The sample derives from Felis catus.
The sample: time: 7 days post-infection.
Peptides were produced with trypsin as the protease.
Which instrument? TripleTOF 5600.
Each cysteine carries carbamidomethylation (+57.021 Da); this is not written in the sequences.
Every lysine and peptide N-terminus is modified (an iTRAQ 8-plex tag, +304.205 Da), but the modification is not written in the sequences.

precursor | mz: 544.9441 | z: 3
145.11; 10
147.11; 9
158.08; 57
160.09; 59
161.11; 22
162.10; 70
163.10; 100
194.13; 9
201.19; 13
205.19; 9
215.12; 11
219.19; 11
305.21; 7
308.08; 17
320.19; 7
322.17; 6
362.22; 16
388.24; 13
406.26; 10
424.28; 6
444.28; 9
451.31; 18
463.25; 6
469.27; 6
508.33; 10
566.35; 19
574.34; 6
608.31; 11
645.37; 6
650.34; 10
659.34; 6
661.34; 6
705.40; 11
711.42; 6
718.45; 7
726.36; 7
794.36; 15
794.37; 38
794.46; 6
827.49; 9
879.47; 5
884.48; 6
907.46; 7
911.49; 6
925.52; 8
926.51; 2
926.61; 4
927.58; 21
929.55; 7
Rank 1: TEGSDLCDK, 90%
Elemental formula: C53[13C]14H113N17[15N]2O25S
Theoretical neutral mass: 1631.8286 Da
Precursor error: -11.1 ppm
Bond coverage: 4 of 8
Neutral mass: 1631.810 Da
Order not fixed by the main ion series: E2-D5, D8-K9
Ions assigned:
305.21: whole tag
406.26: b1
566.35: y2
661.34: b4-H2O
794.37: b5
879.47: a6
907.46: b6